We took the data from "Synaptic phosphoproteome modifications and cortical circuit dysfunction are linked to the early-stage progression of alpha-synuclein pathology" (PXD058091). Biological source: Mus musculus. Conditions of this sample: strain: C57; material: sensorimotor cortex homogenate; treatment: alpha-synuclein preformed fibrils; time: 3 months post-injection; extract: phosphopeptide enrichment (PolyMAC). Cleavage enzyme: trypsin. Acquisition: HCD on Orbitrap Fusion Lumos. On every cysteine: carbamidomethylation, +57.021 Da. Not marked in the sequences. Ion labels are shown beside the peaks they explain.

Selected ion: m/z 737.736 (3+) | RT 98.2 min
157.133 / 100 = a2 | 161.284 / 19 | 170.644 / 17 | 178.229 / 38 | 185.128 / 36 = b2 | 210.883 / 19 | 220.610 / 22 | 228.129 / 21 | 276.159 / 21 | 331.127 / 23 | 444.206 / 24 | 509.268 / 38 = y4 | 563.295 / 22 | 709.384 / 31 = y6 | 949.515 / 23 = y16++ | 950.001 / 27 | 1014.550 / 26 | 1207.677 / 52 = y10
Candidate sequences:
- ALEATIEYIKQELTVFQSK	0.90
PTMs: none
Monoisotopic mass: 2210.1835 Da
Bond coverage: 5 of 18
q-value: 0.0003
Source protein: Talin-2 (Tln2, Q71LX4)
Residues: 2057-2075
Protein's organism: Mus musculus
Neutral mass: 2210.186 Da